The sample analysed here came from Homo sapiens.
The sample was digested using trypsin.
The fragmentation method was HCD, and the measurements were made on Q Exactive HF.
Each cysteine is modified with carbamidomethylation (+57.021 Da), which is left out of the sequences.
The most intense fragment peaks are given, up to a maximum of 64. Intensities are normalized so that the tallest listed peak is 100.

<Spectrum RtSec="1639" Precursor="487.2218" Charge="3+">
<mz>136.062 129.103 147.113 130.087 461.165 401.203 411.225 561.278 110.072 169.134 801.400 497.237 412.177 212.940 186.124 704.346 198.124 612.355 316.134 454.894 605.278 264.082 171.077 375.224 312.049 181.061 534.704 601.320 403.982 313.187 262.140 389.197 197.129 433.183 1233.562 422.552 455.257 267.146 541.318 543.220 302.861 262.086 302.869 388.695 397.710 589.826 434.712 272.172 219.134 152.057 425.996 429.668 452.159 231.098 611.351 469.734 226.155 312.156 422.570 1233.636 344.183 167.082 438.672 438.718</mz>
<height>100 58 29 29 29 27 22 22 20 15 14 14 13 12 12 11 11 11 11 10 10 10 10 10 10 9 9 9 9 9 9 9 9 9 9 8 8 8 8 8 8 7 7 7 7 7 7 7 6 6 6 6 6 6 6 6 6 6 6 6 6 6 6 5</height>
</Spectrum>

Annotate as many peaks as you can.
110.072 is imm(H), 129.103 is y1-H2O, 130.087 is y1-NH3, 147.113 is y1, 198.124 is b2-H3PO4, 262.140 is y2, 312.156 is internal PVD, 375.224 is y3, 401.203 is y7++, 469.734 is y8++, 534.704 is b9-NH3++, 543.220 is b9++, 561.278 is b5-H3PO4, 605.278 is y5, 704.346 is y6, 801.400 is y7

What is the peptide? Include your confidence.
KS(ph)PEHPVDDIDK
Posterior probability: 0.99
Alternative assignments: none close

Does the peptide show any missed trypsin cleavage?
Missed sites: 1, after K1.

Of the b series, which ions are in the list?
b9.

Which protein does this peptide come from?
Bridge-like lipid transfer protein family member 2 (BLTP2, Q14667), residues 2093 to 2104.

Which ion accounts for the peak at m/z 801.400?
Peak at m/z 801.400, assigned y7: the last 7 residues (PVDDIDK), charge 1+.